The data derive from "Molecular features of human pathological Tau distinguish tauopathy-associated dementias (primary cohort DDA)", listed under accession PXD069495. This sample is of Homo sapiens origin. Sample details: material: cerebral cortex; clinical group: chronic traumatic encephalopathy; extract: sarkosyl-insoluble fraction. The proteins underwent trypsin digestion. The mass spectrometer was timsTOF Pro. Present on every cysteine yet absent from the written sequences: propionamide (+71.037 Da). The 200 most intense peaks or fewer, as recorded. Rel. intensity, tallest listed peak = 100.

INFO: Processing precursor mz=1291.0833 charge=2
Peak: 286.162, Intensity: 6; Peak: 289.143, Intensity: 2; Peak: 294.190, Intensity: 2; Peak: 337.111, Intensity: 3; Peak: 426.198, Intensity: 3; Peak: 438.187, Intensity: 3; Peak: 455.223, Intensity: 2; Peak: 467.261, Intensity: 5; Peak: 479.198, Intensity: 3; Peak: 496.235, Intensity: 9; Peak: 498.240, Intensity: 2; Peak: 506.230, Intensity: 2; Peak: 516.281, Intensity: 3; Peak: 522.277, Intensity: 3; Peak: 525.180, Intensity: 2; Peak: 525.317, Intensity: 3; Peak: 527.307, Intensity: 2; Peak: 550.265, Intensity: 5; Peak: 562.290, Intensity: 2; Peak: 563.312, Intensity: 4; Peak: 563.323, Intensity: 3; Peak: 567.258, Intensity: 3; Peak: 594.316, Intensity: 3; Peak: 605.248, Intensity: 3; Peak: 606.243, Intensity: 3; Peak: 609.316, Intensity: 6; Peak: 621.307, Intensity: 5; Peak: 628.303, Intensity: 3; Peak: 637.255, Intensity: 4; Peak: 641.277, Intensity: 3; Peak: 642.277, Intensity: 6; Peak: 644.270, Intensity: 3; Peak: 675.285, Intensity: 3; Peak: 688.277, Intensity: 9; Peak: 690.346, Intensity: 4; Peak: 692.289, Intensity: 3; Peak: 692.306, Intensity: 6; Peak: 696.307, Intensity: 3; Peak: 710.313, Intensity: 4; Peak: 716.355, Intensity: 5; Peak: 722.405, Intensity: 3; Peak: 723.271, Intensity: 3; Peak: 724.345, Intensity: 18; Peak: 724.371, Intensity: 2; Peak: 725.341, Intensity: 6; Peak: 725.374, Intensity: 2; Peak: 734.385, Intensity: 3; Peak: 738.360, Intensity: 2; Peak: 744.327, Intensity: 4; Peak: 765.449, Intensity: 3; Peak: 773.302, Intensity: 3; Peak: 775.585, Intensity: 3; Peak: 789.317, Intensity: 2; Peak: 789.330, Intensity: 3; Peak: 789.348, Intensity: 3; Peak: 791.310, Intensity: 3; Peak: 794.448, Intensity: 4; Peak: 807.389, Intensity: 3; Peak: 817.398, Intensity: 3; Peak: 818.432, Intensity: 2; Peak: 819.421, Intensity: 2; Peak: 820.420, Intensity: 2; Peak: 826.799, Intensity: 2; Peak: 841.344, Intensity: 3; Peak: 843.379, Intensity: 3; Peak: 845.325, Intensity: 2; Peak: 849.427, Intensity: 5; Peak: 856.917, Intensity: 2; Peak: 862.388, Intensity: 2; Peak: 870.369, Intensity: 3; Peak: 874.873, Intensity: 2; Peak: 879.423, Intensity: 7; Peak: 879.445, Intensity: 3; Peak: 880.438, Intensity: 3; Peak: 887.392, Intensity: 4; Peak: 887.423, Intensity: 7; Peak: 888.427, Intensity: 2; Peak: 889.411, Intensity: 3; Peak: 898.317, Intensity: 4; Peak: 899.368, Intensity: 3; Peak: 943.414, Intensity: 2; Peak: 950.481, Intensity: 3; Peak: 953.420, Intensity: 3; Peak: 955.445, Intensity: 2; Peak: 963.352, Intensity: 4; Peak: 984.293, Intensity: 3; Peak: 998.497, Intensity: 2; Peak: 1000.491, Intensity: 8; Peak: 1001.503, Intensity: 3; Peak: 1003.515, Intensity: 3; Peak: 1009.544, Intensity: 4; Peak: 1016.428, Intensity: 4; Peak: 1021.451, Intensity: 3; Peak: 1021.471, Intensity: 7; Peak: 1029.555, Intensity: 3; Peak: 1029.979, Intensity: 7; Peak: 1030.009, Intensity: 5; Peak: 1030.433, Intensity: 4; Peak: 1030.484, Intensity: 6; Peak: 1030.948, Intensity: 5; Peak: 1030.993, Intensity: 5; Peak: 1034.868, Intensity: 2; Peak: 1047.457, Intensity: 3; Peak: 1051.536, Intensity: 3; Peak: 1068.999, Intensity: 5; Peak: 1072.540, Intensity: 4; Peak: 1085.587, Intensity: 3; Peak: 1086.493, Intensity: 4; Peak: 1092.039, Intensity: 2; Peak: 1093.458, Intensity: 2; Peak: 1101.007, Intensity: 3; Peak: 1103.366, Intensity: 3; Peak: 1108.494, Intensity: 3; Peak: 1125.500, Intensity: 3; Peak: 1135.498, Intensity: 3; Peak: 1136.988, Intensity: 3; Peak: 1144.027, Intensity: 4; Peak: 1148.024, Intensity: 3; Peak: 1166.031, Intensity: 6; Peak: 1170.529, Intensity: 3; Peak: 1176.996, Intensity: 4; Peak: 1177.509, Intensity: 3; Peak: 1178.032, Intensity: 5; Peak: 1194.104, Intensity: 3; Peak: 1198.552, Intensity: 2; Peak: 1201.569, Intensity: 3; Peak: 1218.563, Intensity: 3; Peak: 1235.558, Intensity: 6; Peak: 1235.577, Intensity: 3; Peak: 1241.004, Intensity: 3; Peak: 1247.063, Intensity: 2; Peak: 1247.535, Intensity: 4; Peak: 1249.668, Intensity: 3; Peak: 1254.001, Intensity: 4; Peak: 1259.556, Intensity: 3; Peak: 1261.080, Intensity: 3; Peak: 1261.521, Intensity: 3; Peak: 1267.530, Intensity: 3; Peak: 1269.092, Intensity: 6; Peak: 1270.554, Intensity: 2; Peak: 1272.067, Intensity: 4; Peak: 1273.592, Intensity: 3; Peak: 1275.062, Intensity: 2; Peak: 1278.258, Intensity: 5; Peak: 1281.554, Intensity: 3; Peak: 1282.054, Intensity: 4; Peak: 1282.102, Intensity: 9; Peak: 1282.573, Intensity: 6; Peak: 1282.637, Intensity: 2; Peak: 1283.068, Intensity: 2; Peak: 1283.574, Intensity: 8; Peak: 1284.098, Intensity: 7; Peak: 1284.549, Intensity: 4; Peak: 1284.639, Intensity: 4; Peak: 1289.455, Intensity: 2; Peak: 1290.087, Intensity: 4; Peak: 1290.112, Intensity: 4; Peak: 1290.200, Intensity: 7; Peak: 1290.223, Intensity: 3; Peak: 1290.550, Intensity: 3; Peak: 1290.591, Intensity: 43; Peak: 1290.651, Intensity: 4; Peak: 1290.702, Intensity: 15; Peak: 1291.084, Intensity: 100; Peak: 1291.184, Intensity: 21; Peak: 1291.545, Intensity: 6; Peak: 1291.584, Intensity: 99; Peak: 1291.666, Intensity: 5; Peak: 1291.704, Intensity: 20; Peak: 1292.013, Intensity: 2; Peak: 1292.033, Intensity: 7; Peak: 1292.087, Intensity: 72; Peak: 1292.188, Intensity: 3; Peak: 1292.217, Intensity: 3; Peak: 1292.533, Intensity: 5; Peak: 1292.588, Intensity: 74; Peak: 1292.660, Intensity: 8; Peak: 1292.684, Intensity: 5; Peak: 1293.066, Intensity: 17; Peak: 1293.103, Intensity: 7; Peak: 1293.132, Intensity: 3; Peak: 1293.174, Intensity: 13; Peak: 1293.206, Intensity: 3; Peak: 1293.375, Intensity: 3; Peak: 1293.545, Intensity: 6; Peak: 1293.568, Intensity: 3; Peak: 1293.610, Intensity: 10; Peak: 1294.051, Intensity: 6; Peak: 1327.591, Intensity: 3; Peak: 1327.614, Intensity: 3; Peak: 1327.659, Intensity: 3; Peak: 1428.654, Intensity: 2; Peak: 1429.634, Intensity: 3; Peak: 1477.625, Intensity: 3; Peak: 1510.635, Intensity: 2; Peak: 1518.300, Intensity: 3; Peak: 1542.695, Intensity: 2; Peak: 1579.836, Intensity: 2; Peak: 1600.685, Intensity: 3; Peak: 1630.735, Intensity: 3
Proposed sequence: VENTDETYSIDNEALYDICFR 0.80; alternatively another sequence or form 0.20
Explained peaks:
496.24 y3
609.32 y4
724.35 y5
887.39 y6
1000.49 y7
1429.63 y11
1177.00 y19++
688.28 b6
789.33 b7
1267.53 b11
1510.64 b13
479.20 y3-NH3
870.37 y6-NH3
426.20 b4-H2O
1282.57 precursor-NH3++
1001.50 y7 M+1
1283.07 precursor-NH3++ M+1